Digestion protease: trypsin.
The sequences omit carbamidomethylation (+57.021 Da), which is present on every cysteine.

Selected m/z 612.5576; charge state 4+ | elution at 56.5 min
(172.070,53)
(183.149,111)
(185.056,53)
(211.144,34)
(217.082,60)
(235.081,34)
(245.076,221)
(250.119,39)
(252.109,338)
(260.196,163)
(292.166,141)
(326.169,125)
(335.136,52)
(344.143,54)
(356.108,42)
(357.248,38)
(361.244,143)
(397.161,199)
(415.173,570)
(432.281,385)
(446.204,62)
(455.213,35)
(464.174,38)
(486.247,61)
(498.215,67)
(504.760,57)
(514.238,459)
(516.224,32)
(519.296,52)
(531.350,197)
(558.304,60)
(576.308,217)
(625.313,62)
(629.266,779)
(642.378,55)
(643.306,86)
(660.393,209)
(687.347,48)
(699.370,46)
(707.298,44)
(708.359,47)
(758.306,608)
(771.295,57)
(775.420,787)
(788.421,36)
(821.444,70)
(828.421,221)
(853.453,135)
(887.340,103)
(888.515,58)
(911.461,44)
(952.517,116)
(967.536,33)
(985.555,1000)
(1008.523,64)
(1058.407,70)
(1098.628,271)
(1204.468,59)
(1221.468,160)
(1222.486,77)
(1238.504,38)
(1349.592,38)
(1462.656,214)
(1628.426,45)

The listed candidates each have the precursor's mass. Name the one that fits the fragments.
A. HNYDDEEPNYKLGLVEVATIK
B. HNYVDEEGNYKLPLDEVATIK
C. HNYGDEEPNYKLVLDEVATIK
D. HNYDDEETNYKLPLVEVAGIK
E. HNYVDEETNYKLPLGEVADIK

B, that is, HNYVDEEGNYKLPLDEVATIK.

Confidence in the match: confident
Peak identities: 985.555 is y9; 775.420 is y7; 629.266 is b5; 758.306 is b6; 415.173 is b3; 514.238 is b4; 432.281 is y4; 252.109 is b2; 1098.628 is y10; 245.076 is int DE; 1462.656 is b12; 660.393 is y6; 397.161 is b3-H2O; 531.350 is y5; 260.196 is y2; 1221.468 is b10; 361.244 is y3; 292.166 is int YK; 326.169 is int PLD; 183.149 is int LP-CO; 887.340 is b7; 1058.407 is b9; 1008.523 is y18-NH3 2+; 625.313 is int PLDEVA; 486.247 is a4; 217.082 is int DE-CO; 1204.468 is b10-NH3; 888.515 is y8; 642.378 is y6-H2O; 344.143 is int VDE; 172.070 is int GN; 335.136 is int GNY; 1349.592 is b11; 464.174 is b8-NH3 2+; 455.213 is int PLDE; 211.144 is int LP; 235.081 is b2-NH3; 967.536 is y9-H2O